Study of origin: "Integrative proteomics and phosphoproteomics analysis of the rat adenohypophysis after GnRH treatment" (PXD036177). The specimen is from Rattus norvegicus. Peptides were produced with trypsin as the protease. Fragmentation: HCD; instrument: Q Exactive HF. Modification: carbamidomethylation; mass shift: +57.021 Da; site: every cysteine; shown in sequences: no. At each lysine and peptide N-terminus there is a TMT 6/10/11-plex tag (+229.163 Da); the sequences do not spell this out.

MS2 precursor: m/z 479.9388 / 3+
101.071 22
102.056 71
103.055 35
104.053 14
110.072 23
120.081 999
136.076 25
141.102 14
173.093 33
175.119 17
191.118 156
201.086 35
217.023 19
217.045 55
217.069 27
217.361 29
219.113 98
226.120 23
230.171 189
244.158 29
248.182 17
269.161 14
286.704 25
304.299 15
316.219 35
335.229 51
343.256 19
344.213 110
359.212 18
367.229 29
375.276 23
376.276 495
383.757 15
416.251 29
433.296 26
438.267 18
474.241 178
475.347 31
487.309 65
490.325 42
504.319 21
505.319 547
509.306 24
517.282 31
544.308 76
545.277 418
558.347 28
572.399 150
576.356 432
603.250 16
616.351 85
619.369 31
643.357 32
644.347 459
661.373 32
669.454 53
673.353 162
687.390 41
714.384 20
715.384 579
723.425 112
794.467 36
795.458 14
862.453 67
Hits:
#1 EDAVAFAEK, 0.99
Mods: only the fixed ones
Elemental formula: C59[13C]8H106N12[15N]2O20
Monoisotopic mass: 1436.7917 Da
Mass error: +2.0 ppm
Intensity explained: 79%
Backbone bonds with an ion: 8 of 8
Protein match: NADH dehydrogenase [ubiquinone] iron-sulfur protein 4, mitochondrial (Ndufs4, Q5XIF3)
Residues: 132-140
Protein's organism: Rattus norvegicus
Stretches of unproven order: none
Peak labels:
101.071 22 ?
102.056 71 immonium E
103.055 35 ?
104.053 14 ?
110.072 23 ?
120.081 999 immonium F
136.076 25 ?
141.102 14 ?
173.093 33 internal-AE-CO
175.119 17 ?
191.118 156 internal-AF-CO
201.086 35 internal-AE
217.023 19 ?
217.045 55 ?
217.069 27 ?
217.361 29 ?
219.113 98 internal-AF
226.120 23 ?
230.171 189 whole tag
244.158 29 y2-H2O++
248.182 17 ?
269.161 14 ?
286.704 25 ?
304.299 15 ?
316.219 35 ?
335.229 51 ?
343.256 19 ?
344.213 110 ?
359.212 18 b1
367.229 29 ?
375.276 23 ?
376.276 495 y1
383.757 15 ?
416.251 29 ?
433.296 26 ?
438.267 18 y6-H2O++
474.241 178 b2
475.347 31 ?
487.309 65 y2-H2O
490.325 42 ?
504.319 21 ?
505.319 547 y2
509.306 24 ?
517.282 31 a3
544.308 76 ?
545.277 418 b3
558.347 28 y3-H2O
572.399 150 ?
576.356 432 y3
603.250 16 ?
616.351 85 a4
619.369 31 ?
643.357 32 ?
644.347 459 b4
661.373 32 ?
669.454 53 ?
673.353 162 ?
687.390 41 a5
714.384 20 ?
715.384 579 b5
723.425 112 y4
794.467 36 y5
795.458 14 ?
862.453 67 b6